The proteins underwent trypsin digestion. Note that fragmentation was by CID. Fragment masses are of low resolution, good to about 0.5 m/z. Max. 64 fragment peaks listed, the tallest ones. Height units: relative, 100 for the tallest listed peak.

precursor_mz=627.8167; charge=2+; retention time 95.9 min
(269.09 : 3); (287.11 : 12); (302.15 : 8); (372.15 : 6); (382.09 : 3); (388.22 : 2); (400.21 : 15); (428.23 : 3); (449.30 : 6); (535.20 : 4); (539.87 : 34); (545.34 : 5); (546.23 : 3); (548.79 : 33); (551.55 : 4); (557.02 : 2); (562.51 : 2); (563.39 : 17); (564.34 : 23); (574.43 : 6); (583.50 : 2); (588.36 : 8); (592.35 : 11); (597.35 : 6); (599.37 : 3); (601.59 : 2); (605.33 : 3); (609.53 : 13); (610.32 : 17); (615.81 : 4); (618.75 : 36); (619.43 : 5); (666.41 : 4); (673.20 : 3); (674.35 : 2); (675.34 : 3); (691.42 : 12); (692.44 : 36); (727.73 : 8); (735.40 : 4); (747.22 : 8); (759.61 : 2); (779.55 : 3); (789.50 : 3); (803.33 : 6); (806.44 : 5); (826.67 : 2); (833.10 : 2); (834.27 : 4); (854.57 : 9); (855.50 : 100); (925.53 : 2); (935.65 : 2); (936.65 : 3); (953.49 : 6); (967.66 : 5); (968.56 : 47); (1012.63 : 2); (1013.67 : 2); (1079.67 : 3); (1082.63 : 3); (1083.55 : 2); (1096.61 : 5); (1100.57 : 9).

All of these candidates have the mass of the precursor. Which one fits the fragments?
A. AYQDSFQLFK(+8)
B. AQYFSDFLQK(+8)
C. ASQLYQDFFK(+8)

C, sequence ASQLYQDFFK(+8). b and y ions matched: 4 for A, 3 for B and 17 for C.

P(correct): 99%
Assigned peaks: [(302.15, "y2"), (449.30, "y3"), (564.34, "y4"), (692.44, "y5"), (855.50, "y6"), (428.23, "y6++"), (968.56, "y7"), (1096.61, "y8"), (548.79, "y8++"), (592.35, "y9++"), (287.11, "b3"), (400.21, "b4"), (563.39, "b5"), (691.42, "b6"), (806.44, "b7"), (953.49, "b8"), (1100.57, "b9"), (675.34, "y5-NH3"), (1079.67, "y8-NH3"), (539.87, "y8-H2O++"), (269.09, "b3-H2O"), (545.34, "b5-H2O"), (1082.63, "b9-H2O"), (925.53, "a8"), (618.75, "precursor-H2O++")]